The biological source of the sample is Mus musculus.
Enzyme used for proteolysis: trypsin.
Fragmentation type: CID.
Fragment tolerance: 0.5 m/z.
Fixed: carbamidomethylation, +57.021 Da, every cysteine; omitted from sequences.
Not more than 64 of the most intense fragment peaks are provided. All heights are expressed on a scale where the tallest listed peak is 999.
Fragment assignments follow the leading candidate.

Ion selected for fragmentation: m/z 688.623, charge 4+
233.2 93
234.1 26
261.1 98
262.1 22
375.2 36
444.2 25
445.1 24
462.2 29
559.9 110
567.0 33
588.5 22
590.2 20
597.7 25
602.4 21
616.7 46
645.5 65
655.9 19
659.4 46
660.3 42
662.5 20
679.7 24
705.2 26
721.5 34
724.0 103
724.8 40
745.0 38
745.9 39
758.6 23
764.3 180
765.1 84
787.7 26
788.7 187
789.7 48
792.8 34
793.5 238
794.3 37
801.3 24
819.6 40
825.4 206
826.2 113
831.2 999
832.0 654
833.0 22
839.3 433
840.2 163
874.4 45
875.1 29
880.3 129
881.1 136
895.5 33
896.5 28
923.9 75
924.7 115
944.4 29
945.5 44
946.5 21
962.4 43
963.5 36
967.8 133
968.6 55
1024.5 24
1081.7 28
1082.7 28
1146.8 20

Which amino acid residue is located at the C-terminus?
K (lysine).

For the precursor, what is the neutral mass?
2750.463 Da, from (m/z − 1.00728) × 4.

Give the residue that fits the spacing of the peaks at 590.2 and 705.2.
They sit 115.0 apart, and that matches aspartate (D) (residue mass 115.0).

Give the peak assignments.
831.2	y(24)(3+)
839.3	y(15)(2+)
793.5	y(23)(3+)
788.7	y(14)(2+) or y(7)
764.3	y(22)(3+)
967.8	y(18)(2+)
880.3	y(25)(3+)
559.9	y(15)(3+)
724.0	y(13)(2+)
261.1	b(2)
233.2	a(2)
923.9	y(17)(2+)
945.5	b(10)-NH3
962.4	b(10)
375.2	b(3)
895.5	y(16)(2+)
462.2	b(4)
1081.7	y(20)(2+)
705.2	b(7)
946.5	b(10)-NH3 isotope
1146.8	b(22)(2+)
590.2	b(6)

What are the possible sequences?
IFNSGADLSGITEENAPLK(+6)LSQAVHK(+6)
Certainty: firm

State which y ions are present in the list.
y13, y15, y16, y17, y18, y20, y22, y23, y24 and y25.

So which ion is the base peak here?
It is y(24)(3+) at m/z 831.2: the last 24 residues (NSGADLSGITEENAPLKLSQAVHK), charge 3+.